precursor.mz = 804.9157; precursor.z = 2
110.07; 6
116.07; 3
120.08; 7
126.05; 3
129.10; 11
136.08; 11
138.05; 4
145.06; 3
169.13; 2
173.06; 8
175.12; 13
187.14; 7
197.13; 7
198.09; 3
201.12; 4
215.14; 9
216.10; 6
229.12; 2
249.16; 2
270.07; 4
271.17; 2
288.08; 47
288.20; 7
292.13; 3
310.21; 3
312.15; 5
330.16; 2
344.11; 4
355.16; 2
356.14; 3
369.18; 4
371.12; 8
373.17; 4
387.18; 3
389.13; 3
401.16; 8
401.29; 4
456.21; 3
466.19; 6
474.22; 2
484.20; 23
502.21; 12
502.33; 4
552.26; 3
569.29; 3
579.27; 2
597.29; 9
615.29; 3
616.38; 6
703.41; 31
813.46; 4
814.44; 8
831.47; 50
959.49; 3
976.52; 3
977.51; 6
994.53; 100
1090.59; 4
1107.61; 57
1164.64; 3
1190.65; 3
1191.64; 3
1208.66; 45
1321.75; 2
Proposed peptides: {"DGDLTLYQSNTILR": 0.99}
Mods: none | Formula: C69H113N19O25 | Precursor error: +0.8 ppm | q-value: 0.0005 | From protein: Glutathione S-transferase P (GSTP1, P09211) | Organism: Homo sapiens | Measured neutral mass: 1607.817 Da
Marked peaks: imm. Y (136.08) | a(2) (145.06) | b(2) (173.06) | y(1) (175.12) | int LT-28 (187.14) | int LT-18 (197.13) | int QS-18 (198.09) | int DL-28 (201.12) | int LT (215.14) | int QS (216.10) | int DL (229.12) | b(3)-18 (270.07) | y(2)-17 (271.17) | b(3) (288.08) | y(2) (288.20) | int YQ (292.13) | int DLT-18 (312.15) | int DLT (330.16) | a(4) (373.17) | int GDLT (387.18) | b(4) (401.16) | y(3) (401.29) | a(5) (474.22) | b(5)-18 (484.20) | b(5) (502.21) | y(4) (502.33) | b(6)-18 (597.29) | b(6) (615.29) | y(5) (616.38) | y(6) (703.41) | y(7)-18 (813.46) | y(7)-17 (814.44) | y(7) (831.47) | y(8)-18 (976.52) | y(8)-17 (977.51) | y(8) (994.53) | y(9)-17 (1090.59) | y(9) (1107.61) | y(10)-18 (1190.65) | y(10)-17 (1191.64) | y(10) (1208.66) | y(11) (1321.75)

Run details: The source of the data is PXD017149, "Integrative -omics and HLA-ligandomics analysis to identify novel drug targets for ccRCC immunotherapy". The analysed material came from Homo sapiens. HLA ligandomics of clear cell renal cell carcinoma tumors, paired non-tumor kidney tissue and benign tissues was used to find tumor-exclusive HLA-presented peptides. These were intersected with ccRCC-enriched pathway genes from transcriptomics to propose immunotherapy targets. Sample conditions: material: tumor tissue; clinical group: clear cell renal cell carcinoma; extract: HLA class II peptides (Tü39 and L243 immunoprecipitation). Keep in mind that nobody digested this sample with a protease before measuring it. How were the spectra acquired? On LTQ Orbitrap, using HCD.